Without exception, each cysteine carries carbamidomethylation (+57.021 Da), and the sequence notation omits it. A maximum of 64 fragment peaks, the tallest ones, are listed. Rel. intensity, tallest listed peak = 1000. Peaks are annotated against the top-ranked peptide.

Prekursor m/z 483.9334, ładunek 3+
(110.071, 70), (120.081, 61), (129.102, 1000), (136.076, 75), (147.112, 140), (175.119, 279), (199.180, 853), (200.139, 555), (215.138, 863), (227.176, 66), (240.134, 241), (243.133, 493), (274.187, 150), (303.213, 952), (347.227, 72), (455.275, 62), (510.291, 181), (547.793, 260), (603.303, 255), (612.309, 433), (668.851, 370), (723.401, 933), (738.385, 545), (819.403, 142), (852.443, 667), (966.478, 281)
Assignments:
- 175.12: y1+ +R
- 303.21: y2+ +K
- 819.40: y6+
- 966.48: y7+ +F
- 547.79: y8++ +K
- 612.31: y9++ +E
- 668.85: y10++ +L
- 227.18: b2+ +LL
- 603.30: y9-H2O++
- 199.18: a2+
- 120.08: Imm-F
Call: LLEKFCIQDKR (very high)
Calculated monoisotopic mass: 1448.7810 Da; Error: -1.8 ppm; Bonds covered: 7 of 10; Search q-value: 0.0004; From protein: Protein OrfX2/OrfX3/P47 domain-containing protein (PP_2006, Q88LC9); Organism: Pseudomonas putida; Order not shown by the fragments: C6-D9

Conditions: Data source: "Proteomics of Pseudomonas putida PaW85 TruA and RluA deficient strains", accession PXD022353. The sample is from Pseudomonas putida KT2440. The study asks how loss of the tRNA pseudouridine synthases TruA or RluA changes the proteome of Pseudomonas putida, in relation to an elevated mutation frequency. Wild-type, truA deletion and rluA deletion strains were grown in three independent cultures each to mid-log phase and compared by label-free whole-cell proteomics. Recorded for this sample: strain: PaW85 (KT2440 isogenic); material: whole cells; genotype: wild type; medium: M9 glucose + casamino acids; time: mid-log phase. Protease: trypsin. Instrument of acquisition: LTQ Orbitrap XL.